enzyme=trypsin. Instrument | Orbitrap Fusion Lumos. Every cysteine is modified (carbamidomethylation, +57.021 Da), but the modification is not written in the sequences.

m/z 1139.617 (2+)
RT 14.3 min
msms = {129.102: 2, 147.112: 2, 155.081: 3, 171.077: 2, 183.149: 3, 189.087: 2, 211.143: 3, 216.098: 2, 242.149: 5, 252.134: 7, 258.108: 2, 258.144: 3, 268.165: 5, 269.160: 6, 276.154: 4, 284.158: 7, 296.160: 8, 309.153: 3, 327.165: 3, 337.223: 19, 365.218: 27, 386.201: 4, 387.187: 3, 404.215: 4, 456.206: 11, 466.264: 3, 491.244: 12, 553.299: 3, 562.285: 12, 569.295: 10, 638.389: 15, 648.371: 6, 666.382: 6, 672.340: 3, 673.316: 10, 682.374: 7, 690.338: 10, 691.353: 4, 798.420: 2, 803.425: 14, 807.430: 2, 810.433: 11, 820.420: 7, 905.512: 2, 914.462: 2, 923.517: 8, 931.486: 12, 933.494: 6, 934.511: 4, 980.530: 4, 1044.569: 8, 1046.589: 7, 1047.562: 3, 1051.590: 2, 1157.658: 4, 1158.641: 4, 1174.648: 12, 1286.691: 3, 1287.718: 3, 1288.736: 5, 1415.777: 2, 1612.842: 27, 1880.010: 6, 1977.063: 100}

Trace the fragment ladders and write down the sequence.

Precursor record: m/z 1139.617 | charge 2+ | neutral mass 2277.219 Da.

The y ions, taken from the C-terminus, build up from water plus a proton (19.018):
y1 147.112: +128.094 = K
y2 276.154: +129.042 = E
y3 404.215: +128.061 = Q
y4 491.244: +87.029 = S
y5 562.285: +71.041 = A
y6 690.338: +128.053 = Q
y7 803.425: +113.087 = L/I
y8 931.486: +128.061 = Q
y9 1044.569: +113.083 = L/I
y10 1157.658: +113.089 = L/I
y11 1286.691: +129.033 = E
y 1612.842: +326.151 = a gap (residues unknown)
y 1880.010: +267.168 = a gap (residues unknown)
y 1977.063: +97.053 = P
Whole peptide (MH+) minus the last y ion: 301.16 = a gap (residues unknown)

b-ion series, N-terminus onward, starting at 1.007 (a proton):
b2 189.087: +188.080 = a gap that could be G + M, or S + T
b 553.299: +364.212 = a gap (residues unknown)
b 666.382: +113.083 = L/I

Joining the ladders at b 189.087 and y 1977.063: 113.08 = L/I
Joining the ladders at b 553.299 and y 1880.010: 154.08 = a gap that could be G + P

The steps fix (188.080 Da)LP(154.08 Da)L(326.151 Da)ELLQLQASQEK, where a mass stands for residues that they leave open. Read L as L or I.

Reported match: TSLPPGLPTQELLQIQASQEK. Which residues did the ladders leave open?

188.080: TS, 188.080 by calculation
154.08: PG, 154.074 by calculation
326.151: PTQ, 326.159 by calculation
Its calculated mass is 2277.222 Da, and the precursor gives 2277.219.

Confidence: 99%
Fragment matches: 1977.063 (y18), 1612.842 (y14), 365.218 (internal LPPG), 638.389 (a7), 803.425 (y7), 491.244 (y4), 931.486 (y8), 562.285 (y5), 456.206 (internal PTQE), 673.316 (y6-NH3), 690.338 (y6), 569.295 (internal PTQEL), 1044.569 (y9), 252.134 (internal PPG), 284.158 (b3-H2O), 682.374 (internal PTQELL), 666.382 (b7), 1880.010 (y17), 648.371 (b7-H2O), 268.165 (internal PGL), 242.149 (internal LQ), 276.154 (y2), 404.215 (y3), 980.530 (y18-NH3++), 1157.658 (y10), 386.201 (y3-H2O), 211.143 (internal LP), 553.299 (b6), 258.144 (y2-H2O), 155.081 (internal PG), 466.264 (internal PGLPT), 1286.691 (y11), 327.165 (internal PTQ), 672.340 (y6-H2O), 309.153 (internal PTQ-H2O), 387.187 (y3-NH3), 183.149 (internal LP-CO), 798.420 (y14-NH3++), 147.112 (y1), 189.087 (b2), 216.098 (internal SQ), 914.462 (y8-NH3), 171.077 (b2-H2O), 258.108 (internal QE), 129.102 (y1-H2O)